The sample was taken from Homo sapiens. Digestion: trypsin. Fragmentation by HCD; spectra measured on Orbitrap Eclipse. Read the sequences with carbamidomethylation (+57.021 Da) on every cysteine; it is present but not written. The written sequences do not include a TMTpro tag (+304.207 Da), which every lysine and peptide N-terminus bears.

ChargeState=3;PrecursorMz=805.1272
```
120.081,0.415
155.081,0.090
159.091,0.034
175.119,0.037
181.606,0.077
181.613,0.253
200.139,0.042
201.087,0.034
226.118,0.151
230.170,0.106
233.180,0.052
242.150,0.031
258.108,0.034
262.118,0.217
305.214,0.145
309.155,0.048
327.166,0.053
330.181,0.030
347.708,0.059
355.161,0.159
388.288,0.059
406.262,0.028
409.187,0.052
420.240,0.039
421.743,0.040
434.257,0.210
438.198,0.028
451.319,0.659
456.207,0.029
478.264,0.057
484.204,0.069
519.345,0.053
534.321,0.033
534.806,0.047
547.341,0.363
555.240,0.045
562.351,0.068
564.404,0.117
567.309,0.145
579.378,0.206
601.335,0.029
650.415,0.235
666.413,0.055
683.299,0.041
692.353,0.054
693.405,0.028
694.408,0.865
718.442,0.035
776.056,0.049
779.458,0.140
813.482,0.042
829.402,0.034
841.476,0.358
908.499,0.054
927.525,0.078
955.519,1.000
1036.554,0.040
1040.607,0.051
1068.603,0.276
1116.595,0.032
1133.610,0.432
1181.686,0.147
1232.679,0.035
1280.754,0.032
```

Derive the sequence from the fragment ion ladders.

The 3+ precursor ion, m/z 805.1272, has neutral mass 2412.360 Da.

y series, C-terminal residue first, counted from water plus a proton (19.018):
y1 451.319: +432.301 = K(+304.21)
y2 579.378: +128.059 = Q
y3 650.415: +71.037 = A
y4 779.458: +129.043 = E
y5 908.499: +129.041 = E
y? 1036.554: +128.055 = a gap consistent with Q, or A + G
y? 1133.610: +97.056 = P
y? 1232.679: +99.069 = V
MH+ - last y ion: 1180.69 = residues left unassigned

b series, read from the N-terminus, beginning at a proton (1.007):
b1 434.257: +433.250 = E with the terminal +304.21
b2 547.341: +113.084 = L/I
b3 694.408: +147.067 = F
b4 841.476: +147.068 = F
b5 955.519: +114.043 = N
b6 1068.603: +113.084 = L/I
b7 1181.686: +113.083 = L/I
b8 1280.754: +99.068 = V

The steps fix ELFFNLLVP<gap 128.055>EEAQK, where a mass stands for residues that they leave open. L stands for leucine or isoleucine, which have the same mass.

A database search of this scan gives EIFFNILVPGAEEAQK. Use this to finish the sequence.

GA weighs 128.059, for the gap of 128.055.
Whole peptide: calculated 2412.355 Da, measured 2412.360.

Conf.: 99%
Peaks accounted for: 451.32 y1, 579.38 y2, 650.42 y3, 779.46 y4, 908.50 y5, 1036.55 y7, 1133.61 y8, 567.31 y8++, 1232.68 y9, 434.26 b1, 547.34 b2, 694.41 b3, 841.48 b4, 955.52 b5, 1068.60 b6, 1181.69 b7, 1280.75 b8, 562.35 y2-NH3, 406.26 a1, 519.35 a2, 666.41 a3, 813.48 a4, 927.53 a5, 1040.61 a6, 155.08 internal PG, 201.09 internal AE, 226.12 internal PGA, 258.11 internal GAE, 262.12 internal FN, 355.16 internal PGAE, 409.19 internal FFN, 484.20 internal PGAEE, 555.24 internal PGAEEA, 120.08 immonium F, 305.21 tag ion